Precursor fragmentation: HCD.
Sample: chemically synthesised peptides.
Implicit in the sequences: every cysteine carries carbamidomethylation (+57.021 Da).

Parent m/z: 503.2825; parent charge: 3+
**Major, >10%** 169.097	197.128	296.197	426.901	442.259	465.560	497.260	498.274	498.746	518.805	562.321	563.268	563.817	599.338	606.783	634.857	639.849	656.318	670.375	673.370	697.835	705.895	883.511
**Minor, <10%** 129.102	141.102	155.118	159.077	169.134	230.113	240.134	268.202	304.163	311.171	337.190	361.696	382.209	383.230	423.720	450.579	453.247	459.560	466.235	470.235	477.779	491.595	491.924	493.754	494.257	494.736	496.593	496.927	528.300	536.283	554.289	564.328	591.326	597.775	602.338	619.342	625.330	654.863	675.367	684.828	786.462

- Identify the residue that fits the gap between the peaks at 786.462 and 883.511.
  The gap equals 97.049 and corresponds to proline (P), which has a residue mass of 97.053.

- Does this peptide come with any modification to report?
  No, none to report.

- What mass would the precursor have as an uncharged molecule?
  In daltons, 1506.826, from (m/z − 1.00728) × 3.

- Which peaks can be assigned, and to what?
  y(1)-18 129.102, a(2) 141.102, b(2) 169.097, b(3) 240.134, b(4) 311.171, y(7)(2+) 337.190, b(5) 382.209, TAPL internal 383.230, y(9)(2+) 442.259, b(6) 453.247, y(10)(2+) 477.779, y(11)(2+) 528.300, b(7)-18 536.283, b(7) 554.289, y(12)(2+) 563.817, y(13)(2+) 599.338, y(6) 602.338, b(8) 625.330, y(14)(2+) 634.857, y(15)(2+) 670.375, y(7) 673.370, y(16)(2+) 705.895, y(8) 786.462, y(9) 883.511

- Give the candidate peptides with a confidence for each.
  PAAAAATAPLANGRAGK (confidence 99%)